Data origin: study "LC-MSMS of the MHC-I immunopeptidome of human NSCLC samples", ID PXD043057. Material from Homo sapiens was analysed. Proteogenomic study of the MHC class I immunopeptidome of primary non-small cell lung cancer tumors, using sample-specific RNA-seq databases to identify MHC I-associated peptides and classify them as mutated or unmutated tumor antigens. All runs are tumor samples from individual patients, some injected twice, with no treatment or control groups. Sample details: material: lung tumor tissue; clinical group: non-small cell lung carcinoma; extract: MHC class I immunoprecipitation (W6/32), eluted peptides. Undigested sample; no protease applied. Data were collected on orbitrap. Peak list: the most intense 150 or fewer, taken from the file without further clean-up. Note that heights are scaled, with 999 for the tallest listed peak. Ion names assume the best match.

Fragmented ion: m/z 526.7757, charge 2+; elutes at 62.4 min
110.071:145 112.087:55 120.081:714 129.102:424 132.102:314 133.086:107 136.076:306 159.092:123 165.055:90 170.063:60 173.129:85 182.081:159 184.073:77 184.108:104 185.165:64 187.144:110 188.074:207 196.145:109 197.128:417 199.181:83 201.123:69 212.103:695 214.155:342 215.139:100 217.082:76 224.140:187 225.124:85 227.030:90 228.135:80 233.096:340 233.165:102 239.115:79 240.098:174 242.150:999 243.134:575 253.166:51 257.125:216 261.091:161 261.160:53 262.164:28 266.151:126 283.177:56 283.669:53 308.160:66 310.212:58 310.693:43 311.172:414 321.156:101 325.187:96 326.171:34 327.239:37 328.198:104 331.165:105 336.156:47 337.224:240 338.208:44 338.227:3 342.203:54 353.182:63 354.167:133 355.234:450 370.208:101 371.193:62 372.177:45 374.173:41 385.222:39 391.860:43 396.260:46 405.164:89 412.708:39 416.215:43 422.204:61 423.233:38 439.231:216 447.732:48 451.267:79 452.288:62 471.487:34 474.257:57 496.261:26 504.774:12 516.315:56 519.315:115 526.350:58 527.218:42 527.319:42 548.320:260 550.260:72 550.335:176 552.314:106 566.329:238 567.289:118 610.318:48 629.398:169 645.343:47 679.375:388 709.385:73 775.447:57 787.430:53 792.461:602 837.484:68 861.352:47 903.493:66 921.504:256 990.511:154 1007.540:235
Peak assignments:
182.08 y1+
451.27 y3+
550.34 y4+
679.38 y5+
792.46 y6+
921.50 y7+
261.09 b2+
374.17 b3+
321.16 y2-NH3+
903.49 y7-H2O+
233.10 a2+
112.09 immonium R-NH3
136.08 immonium Y
Assignment: MELEVLRY
Certainty: 99%
Other contenders: none found
PTMs: none | Elemental formula: C47H77N11O14S | Calculated monoisotopic mass: 1051.5372 Da | Backbone bonds with an ion: 6 of 7 | Observed mass: 1051.537 Da